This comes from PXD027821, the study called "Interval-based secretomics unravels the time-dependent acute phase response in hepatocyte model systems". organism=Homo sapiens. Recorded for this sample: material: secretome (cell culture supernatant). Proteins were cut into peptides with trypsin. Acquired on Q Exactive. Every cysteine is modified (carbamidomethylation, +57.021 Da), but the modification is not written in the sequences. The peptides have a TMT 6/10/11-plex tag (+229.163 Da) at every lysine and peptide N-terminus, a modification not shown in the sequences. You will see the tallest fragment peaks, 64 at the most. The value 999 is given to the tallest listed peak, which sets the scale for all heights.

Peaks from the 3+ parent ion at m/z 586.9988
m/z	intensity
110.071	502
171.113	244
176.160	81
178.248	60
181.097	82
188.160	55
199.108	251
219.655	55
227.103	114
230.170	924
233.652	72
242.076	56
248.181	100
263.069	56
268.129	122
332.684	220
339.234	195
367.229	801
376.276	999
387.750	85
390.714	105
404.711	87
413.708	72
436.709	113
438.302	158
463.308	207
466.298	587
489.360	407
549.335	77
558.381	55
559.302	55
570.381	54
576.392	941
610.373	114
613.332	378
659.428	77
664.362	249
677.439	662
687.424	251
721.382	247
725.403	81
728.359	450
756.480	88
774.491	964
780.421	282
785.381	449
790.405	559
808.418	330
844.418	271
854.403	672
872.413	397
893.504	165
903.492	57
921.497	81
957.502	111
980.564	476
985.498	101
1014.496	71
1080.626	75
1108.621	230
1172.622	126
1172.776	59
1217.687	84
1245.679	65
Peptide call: HVM[+15.9949]DGSLPTSLK (99%)
Calculated mass: 1757.9752 Da
Explained intensity: 74%
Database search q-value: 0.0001
Fragment matches: 110.07 [imm(H)] | 171.11 [internal PT-28] | 181.10 [internal PT-18] | 199.11 [internal PT] | 230.17 [cleaved tag] | 233.65 [b2^2+] | 263.07 [internal M[+15.9949]D] | 339.23 [a1] | 367.23 [b1] | 376.28 [y1] | 387.75 [y5^2+] | 436.71 [b6^2+] | 438.30 [a2] | 466.30 [b2] | 489.36 [y2] | 549.34 [b3-64] | 558.38 [y3-18] | 576.39 [y3] | 613.33 [b3] | 659.43 [y4-18] | 664.36 [b4-64] | 677.44 [y4] | 721.38 [b5-64] | 728.36 [b4] | 756.48 [y5-18] | 774.49 [y5] | 785.38 [b5] | 808.42 [b6-64] | 844.42 [a6] | 854.40 [b6-18] | 872.41 [b6] | 921.50 [b7-64] | 957.50 [a7] | 985.50 [b7]